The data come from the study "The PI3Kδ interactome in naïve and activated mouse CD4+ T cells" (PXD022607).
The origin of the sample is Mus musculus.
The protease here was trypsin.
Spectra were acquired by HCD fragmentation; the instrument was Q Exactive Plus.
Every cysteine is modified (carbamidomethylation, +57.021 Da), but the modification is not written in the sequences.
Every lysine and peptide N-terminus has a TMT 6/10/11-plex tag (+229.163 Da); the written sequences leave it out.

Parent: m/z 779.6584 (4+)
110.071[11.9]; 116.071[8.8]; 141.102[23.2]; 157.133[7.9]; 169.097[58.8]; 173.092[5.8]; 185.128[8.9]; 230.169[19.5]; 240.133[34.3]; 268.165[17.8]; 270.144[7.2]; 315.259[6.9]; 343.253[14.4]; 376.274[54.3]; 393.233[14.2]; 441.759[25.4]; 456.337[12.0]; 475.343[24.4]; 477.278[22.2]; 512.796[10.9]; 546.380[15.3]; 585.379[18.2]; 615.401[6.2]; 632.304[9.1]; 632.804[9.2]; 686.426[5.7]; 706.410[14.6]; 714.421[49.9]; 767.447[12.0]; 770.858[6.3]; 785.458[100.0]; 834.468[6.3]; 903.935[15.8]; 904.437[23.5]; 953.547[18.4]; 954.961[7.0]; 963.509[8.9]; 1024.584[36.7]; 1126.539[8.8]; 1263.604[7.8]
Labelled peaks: Imm-H (110.071), internal AP-CO (141.102), internal AI-CO (157.133), internal AP (169.097), internal AT (173.092), internal AI (185.128), intact tag (230.169), internal APA (240.133), internal PAV (268.165), internal ATP (270.144), a1 (315.259), b1 (343.253), y1 (376.274), b2 (456.337), y2 (475.343), y3 (546.380), b3 (585.379), y8^2+ (632.304), y8^2+ isotope (632.804), a4 (686.426), y4 (706.410), b4 (714.421), b5-H2O (767.447), b5 (785.458), y5 (834.468), y13^2+ (903.935), y13^2+ isotope (904.437), b7 (953.547), y6 (963.509), b8 (1024.584), y7 (1126.539), y8 (1263.604)
Match: IIEEAPAAIATPAVFEHM(+31.99)EQCAVK
Est. probability: 90%
Mods: dioxidation on M18; Chemical formula: C132[13C]8H225N31[15N]2O42S2; Share of listed intensity explained: 87%; Protein: Acetyl-CoA carboxylase 1 (Acaca, Q5SWU9); Neutral mass: 3114.604 Da; Order not shown by the fragments: P6-A7, I9-T11, P12-E16